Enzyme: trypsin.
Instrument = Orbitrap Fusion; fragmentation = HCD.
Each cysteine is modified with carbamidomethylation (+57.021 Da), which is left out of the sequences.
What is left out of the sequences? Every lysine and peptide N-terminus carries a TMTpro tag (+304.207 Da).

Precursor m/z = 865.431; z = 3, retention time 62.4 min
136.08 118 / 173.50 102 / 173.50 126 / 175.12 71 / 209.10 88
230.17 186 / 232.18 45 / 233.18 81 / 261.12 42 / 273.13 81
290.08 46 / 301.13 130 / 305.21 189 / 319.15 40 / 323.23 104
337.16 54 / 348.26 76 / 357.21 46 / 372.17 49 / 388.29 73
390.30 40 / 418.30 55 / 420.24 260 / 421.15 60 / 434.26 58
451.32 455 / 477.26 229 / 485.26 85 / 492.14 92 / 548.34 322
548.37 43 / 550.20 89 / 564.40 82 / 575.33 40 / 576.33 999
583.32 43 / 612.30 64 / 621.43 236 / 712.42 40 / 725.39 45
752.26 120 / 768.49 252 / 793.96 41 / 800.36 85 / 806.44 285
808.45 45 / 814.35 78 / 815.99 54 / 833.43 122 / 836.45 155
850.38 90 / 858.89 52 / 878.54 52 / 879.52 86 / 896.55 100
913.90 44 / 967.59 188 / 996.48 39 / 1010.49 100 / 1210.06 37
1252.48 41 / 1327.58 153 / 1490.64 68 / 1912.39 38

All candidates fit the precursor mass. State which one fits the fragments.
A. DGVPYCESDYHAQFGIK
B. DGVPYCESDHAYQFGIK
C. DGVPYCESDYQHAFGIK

The answer is A. Counting the matched b and y ions gives 15 for A, 12 for B and 12 for C.

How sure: near certain
Interpreted peaks:
- 136.08: imm. Y
- 209.10: internal HA
- 261.12: internal PY
- 273.13: internal YH-CO
- 290.08: internal CE
- 301.13: internal YH
- 305.21: tag ion
- 337.16: internal HAQ
- 372.17: internal YHA
- 420.24: b1
- 421.15: internal PYC
- 451.32: y1
- 477.26: b2
- 492.14: internal CESD
- 548.34: a3
- 550.20: internal PYCE
- 564.40: y2
- 576.33: b3
- 621.43: y3
- 752.26: internal PYCESD
- 768.49: y4
- 808.45: a5
- 814.35: b11++
- 836.45: b5
- 879.52: y5-NH3
- 896.55: y5
- 913.90: b13++
- 967.59: y6
- 996.48: b6
- 1327.58: b9
- 1490.64: b10